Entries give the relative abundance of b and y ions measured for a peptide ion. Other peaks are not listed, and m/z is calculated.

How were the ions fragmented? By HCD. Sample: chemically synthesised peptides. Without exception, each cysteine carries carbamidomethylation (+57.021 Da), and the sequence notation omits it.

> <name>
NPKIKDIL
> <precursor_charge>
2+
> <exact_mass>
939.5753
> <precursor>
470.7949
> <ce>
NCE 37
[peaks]
1. 132.102|100.0 y1
2. 212.103|16.0 b2
3. 245.186|25.0 y2
4. 340.198|60.0 b3
5. 348.706|23.0 b6++
6. 365.247|12.0 y6++
7. 413.773|69.0 y7++
8. 453.282|43.0 b4
9. 488.308|42.0 y4
10. 581.377|7.0 b5
11. 601.392|45.0 y5
12. 696.404|42.0 b6
13. 729.487|46.0 y6
14. 826.540|32.0 y7

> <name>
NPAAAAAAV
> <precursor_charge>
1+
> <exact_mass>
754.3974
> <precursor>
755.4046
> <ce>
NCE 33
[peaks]
1. 189.123|4.0 y2
2. 212.103|78.0 b2
3. 260.160|2.0 y3
4. 283.140|70.0 b3
5. 331.198|1.0 y4
6. 354.177|100.0 b4
7. 425.214|99.0 b5
8. 496.251|89.0 b6
9. 567.289|43.0 b7
10. 638.326|10.0 b8
11. 641.362|3.0 y8

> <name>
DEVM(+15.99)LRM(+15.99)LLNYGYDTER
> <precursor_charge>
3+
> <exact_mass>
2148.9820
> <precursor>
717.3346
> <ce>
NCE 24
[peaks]
1. 175.119|6.0 y1
2. 245.077|28.0 b2
3. 342.153|4.0 y5++
4. 344.145|10.0 b3
5. 380.687|2.0 b6++
6. 405.209|10.0 y3
7. 452.196|14.0 y7++
8. 454.204|30.0 b7++
9. 491.181|8.0 b4
10. 509.217|7.0 y8++
11. 510.746|33.0 b8++
12. 520.236|22.0 y4
13. 565.759|2.0 y9++
14. 567.288|22.0 b9++
15. 604.265|2.0 b5
16. 624.310|35.0 b10++
17. 683.299|31.0 y5
18. 705.841|25.0 b11++
19. 734.352|6.0 b12++
20. 740.321|100.0 y6
21. 760.366|5.0 b6
22. 773.870|16.0 y12++
23. 815.884|2.0 b13++
24. 830.412|13.0 y13++
25. 903.384|44.0 y7
26. 903.929|24.0 y14++
27. 907.401|12.0 b7
28. 953.464|16.0 y15++
29. 1017.427|75.0 y8
30. 1020.485|28.0 b8
31. 1130.511|10.0 y9
32. 1133.569|18.0 b9
33. 1247.612|12.0 b10

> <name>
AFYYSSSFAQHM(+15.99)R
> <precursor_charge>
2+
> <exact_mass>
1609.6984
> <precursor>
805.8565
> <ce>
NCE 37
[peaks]
1. 175.119|15.9 y1
2. 219.113|100.0 b2
3. 322.154|12.7 y2
4. 382.176|38.1 b3
5. 446.708|3.2 y7++
6. 459.213|14.3 y3
7. 533.740|4.8 y9++
8. 587.272|12.7 y4
9. 615.272|4.8 y10++
10. 658.309|19.0 y5
11. 805.377|15.9 y6
12. 892.409|14.3 y7
13. 979.441|20.6 y8
14. 1066.474|36.5 y9
15. 1229.537|11.1 y10
16. 1392.600|3.2 y11

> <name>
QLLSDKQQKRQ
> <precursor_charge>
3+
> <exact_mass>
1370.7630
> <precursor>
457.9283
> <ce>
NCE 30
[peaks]
1. 147.076|25.0 y1
2. 242.150|5.9 b2
3. 303.178|5.9 y2
4. 408.246|39.7 y6++
5. 431.272|10.3 y3
6. 465.759|16.2 y7++
7. 509.275|100.0 y8++
8. 557.293|14.7 b5
9. 559.331|19.1 y4
10. 565.817|83.8 y9++
11. 613.354|5.9 b10++
12. 622.359|14.7 y10++
13. 687.390|11.8 y5

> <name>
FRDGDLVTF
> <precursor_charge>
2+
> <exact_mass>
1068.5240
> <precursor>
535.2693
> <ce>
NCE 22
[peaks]
1. 166.086|30.0 y1
2. 267.134|83.0 y2
3. 366.202|2.0 y3
4. 402.206|6.0 b7++
5. 452.730|26.0 b8++
6. 591.252|3.0 b5
7. 704.336|14.0 b6
8. 803.405|100.0 b7
9. 904.452|29.0 b8

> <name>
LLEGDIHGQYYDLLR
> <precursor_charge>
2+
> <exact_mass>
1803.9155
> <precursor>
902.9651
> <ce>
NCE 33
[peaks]
1. 175.119|29.0 y1
2. 227.175|25.0 b2
3. 288.203|7.0 y2
4. 356.218|6.0 b3
5. 401.287|33.0 y3
6. 413.239|2.0 b4
7. 516.314|9.0 y4
8. 528.266|24.0 b5
9. 582.793|49.0 y9++
10. 639.336|13.0 y10++
11. 641.350|5.0 b6
12. 679.377|9.0 y5
13. 696.849|5.0 y11++
14. 702.825|2.0 b12++
15. 725.360|19.0 y12++
16. 778.409|19.0 b7
17. 789.881|26.0 y13++
18. 835.431|4.0 b8
19. 842.441|19.0 y6
20. 846.423|14.0 y14++
21. 963.489|7.0 b9
22. 970.499|12.0 y7
23. 1027.521|100.0 y8
24. 1126.553|4.0 b10
25. 1164.580|68.0 y9
26. 1277.664|15.0 y10
27. 1289.616|2.0 b11
28. 1392.691|4.0 y11
29. 1404.643|8.0 b12
30. 1449.712|10.0 y12
31. 1517.727|3.0 b13
32. 1578.755|11.0 y13
33. 1630.811|2.0 b14

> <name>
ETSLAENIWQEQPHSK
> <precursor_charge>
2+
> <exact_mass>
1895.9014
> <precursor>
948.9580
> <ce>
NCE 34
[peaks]
1. 147.113|7.0 y1
2. 231.098|2.0 b2
3. 234.145|11.0 y2
4. 318.130|13.0 b3
5. 371.204|18.0 y3
6. 468.257|100.0 y4
7. 502.251|4.0 b5
8. 596.315|7.0 y5
9. 725.358|16.0 y6
10. 745.336|3.0 b7
11. 853.416|15.0 y7
12. 858.420|3.0 b8
13. 1039.496|58.0 y8
14. 1152.580|12.0 y9
15. 1266.623|15.0 y10
16. 1395.665|17.0 y11
17. 1466.702|15.0 y12

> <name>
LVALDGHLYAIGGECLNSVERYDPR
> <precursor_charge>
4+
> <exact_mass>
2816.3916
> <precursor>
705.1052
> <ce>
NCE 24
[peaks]
1. 175.119|2.0 y1
2. 213.160|27.0 b2
3. 272.172|92.0 y2
4. 284.197|6.0 b3
5. 491.771|1.0 b9++
6. 527.290|5.0 b10++
7. 551.255|3.0 y14+++
8. 568.278|1.0 y9++
9. 583.832|1.0 b11++
10. 588.949|3.0 y15+++
11. 612.343|1.0 b12++
12. 624.820|2.0 y10++
13. 705.375|100.0 b14++
14. 706.388|1.0 b7
15. 769.357|4.0 y12++
16. 797.868|6.0 y13++
17. 807.713|5.0 y21+++
18. 819.472|2.0 b8
19. 826.378|26.0 y14++
20. 845.408|7.0 y22+++
21. 849.416|1.0 b23+++
22. 869.087|65.0 y23+++
23. 882.920|4.0 y15++
24. 902.110|5.0 y24+++
25. 918.439|4.0 y16++
26. 982.536|2.0 b9
27. 999.971|4.0 y17++
28. 1053.573|11.0 b10
29. 1056.513|2.0 y18++
30. 1166.657|3.0 b11

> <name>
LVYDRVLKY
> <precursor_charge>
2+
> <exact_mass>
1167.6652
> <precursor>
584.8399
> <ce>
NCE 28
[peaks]
1. 182.081|10.0 y1
2. 213.160|33.0 b2
3. 310.176|24.0 y2
4. 376.223|1.0 b3
5. 423.260|3.0 y3
6. 478.764|17.0 y7++
7. 491.250|2.0 b4
8. 494.303|5.0 b8++
9. 528.298|12.0 y8++
10. 647.351|10.0 b5
11. 678.430|7.0 y5
12. 746.420|12.0 b6
13. 793.457|14.0 y6
14. 859.504|52.0 b7
15. 956.520|100.0 y7
16. 987.599|10.0 b8
17. 1055.588|12.0 y8

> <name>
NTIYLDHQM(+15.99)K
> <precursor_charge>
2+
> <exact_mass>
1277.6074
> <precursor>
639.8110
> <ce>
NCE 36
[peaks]
1. 147.113|7.0 y1
2. 216.098|100.0 b2
3. 294.148|15.0 y2
4. 329.182|29.0 b3
5. 394.192|4.0 y6++
6. 422.207|12.0 y3
7. 475.724|14.0 y7++
8. 492.245|4.0 b4
9. 532.266|5.0 y8++
10. 559.266|44.0 y4
11. 582.790|1.0 y9++
12. 674.293|31.0 y5
13. 787.377|35.0 y6
14. 857.415|2.0 b7
15. 950.440|59.0 y7
16. 985.474|2.0 b8
17. 1063.524|14.0 y8